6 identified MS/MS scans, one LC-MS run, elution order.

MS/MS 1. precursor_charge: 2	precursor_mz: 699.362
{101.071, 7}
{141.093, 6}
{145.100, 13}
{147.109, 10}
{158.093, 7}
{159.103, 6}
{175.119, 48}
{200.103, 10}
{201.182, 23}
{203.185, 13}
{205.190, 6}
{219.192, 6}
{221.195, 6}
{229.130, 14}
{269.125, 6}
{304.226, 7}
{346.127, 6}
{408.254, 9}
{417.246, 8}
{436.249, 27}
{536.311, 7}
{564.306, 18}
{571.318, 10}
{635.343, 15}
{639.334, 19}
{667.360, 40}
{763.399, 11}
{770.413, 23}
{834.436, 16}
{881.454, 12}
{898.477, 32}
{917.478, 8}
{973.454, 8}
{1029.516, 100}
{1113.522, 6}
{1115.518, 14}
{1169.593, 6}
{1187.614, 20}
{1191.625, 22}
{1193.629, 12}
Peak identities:
mz,ion
175.119,y1
417.246,y3
436.249,b1
564.306,b2
635.343,b3
763.399,b4
834.436,b5
158.093,y1-NH3
571.318,y5-CH4SO
770.413,y7-CH4SO
917.478,b6-CH4SO
408.254,a1
536.311,a2
667.360,precursor-CH4SO++
101.071,immonium Q
Possible peptides:
1. (+304.21)-MQAQAM(+15.99)IER - 0.90
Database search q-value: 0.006

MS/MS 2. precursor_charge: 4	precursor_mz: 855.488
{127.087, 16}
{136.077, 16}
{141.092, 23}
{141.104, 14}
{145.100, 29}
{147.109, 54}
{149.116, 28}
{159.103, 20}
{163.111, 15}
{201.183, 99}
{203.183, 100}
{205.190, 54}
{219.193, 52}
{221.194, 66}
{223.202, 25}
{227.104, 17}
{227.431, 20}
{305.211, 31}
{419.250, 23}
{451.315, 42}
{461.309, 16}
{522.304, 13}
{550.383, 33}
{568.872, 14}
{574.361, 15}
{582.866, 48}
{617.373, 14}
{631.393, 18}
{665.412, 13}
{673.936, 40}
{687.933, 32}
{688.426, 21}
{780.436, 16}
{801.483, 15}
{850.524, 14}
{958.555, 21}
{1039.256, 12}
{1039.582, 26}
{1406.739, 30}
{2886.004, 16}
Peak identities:
mz,ion
451.315,y1
550.383,y2
665.412,y3
461.309,b1
582.866,b5++
631.393,b6++
687.933,b7++
958.555,b12++
136.077,immonium Y
305.211,tag ion
Possible peptides:
1. (+304.21)-RSPSK(+304.21)PLPEVTDEYK(+304.21)NDVK(+304.21) - 0.98
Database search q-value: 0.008

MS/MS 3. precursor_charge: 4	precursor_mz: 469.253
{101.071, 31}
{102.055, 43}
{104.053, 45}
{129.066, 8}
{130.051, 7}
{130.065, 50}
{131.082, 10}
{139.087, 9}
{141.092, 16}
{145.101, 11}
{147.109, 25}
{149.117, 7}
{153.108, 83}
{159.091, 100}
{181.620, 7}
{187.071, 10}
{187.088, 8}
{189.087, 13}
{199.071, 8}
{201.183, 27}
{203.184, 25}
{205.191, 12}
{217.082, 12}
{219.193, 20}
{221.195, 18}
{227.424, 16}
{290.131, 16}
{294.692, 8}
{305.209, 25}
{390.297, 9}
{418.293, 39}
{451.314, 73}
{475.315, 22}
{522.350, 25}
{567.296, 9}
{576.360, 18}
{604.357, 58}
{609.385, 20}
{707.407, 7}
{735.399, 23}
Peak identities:
mz,ion
451.314,y1
522.350,y2
609.385,y3
418.293,b1
475.315,b2
604.357,b3
735.399,b4
390.297,a1
576.360,a3
707.407,a4
187.071,int(GE)
189.087,int(SE-CO)
199.071,int(SE-H2O)
217.082,int(SE)
101.071,immonium Q
102.055,immonium E
104.053,immonium M
159.091,immonium W
305.209,tag ion
Possible peptides:
1. (+304.21)-LGEMWSEQSAK(+304.21) - 0.95
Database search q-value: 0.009

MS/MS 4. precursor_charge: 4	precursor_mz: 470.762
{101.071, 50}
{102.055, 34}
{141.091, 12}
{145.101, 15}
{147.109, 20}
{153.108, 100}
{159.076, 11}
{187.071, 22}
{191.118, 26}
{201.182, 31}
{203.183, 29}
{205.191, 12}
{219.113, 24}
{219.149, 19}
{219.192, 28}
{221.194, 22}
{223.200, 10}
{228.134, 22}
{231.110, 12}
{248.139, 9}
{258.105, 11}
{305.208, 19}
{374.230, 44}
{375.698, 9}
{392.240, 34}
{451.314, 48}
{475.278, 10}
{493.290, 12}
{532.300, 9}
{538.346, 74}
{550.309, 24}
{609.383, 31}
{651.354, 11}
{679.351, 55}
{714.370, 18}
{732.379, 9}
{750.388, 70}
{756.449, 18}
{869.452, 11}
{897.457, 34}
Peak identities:
mz,ion
451.314,y1
538.346,y2
609.383,y3
756.449,y4
392.240,b1
493.290,b2
550.309,b3
679.351,b4
750.388,b5
897.457,b6
475.278,b2-H2O
532.300,b3-H2O
732.379,b5-H2O
651.354,a4
159.076,int(TG)
187.071,int(GE)
191.118,int(AF-CO)
219.113,int(AF)
228.134,int(VQ)
258.105,int(GEA)
101.071,immonium Q
102.055,immonium E
305.208,tag ion
Possible peptides:
1. (+304.21)-STGEAFVQFASK(+304.21) - 0.99
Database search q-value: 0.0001

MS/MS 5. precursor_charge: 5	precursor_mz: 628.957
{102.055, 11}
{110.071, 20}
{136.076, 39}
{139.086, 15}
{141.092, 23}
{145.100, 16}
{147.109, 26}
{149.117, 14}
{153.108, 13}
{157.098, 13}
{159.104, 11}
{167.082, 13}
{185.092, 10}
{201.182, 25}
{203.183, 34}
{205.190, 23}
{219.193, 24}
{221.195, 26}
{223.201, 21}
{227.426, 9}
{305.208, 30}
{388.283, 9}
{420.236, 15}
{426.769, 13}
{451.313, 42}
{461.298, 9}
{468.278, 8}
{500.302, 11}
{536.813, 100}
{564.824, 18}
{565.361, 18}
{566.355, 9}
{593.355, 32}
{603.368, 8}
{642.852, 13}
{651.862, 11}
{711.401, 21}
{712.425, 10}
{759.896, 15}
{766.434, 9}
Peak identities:
mz,ion
451.313,y1
565.361,y2
712.425,y3
420.236,b1
426.769,b2++
500.302,b3++
564.824,b4++
651.862,b6++
711.401,b10+++
642.852,b6-H2O++
759.896,b8-H2O++
102.055,immonium E
136.076,immonium Y
305.208,tag ion
Possible peptides:
1. (+304.21)-DK(+304.21)FESSFSYK(+304.21)PSLFNK(+304.21) - 0.98
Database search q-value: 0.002

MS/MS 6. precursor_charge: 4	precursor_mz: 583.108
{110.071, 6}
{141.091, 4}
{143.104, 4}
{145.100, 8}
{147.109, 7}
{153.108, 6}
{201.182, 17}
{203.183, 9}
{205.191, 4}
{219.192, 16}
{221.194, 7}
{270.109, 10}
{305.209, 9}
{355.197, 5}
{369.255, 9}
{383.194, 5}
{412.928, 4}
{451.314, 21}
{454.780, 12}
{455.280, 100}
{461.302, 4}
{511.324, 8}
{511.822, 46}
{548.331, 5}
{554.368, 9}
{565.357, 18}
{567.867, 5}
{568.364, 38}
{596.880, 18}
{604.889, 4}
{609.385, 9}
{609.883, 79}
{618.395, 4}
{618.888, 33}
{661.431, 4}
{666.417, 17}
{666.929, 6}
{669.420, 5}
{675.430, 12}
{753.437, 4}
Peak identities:
mz,ion
451.314,y1
565.357,y2
753.437,y4
369.255,b1++
455.280,b3++
511.822,b4++
568.364,b5++
618.888,b6++
675.430,b7++
548.331,y2-NH3
609.883,b6-H2O++
305.209,tag ion
Possible peptides:
1. (+304.21)-K(+304.21)GDILTLLNSTNK(+304.21) - 0.99
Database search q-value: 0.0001

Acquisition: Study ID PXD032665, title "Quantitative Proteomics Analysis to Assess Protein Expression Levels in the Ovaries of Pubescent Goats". The sample was prepared from Capra hircus. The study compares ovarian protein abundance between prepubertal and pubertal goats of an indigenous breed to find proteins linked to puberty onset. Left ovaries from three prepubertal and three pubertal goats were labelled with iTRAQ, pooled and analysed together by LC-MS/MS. Sample conditions: strain: Anhui white goat; material: ovary; itraq mix: prepubertal and pubertal ovaries. Protease: trypsin. For these measurements the instrument was Q Exactive HF.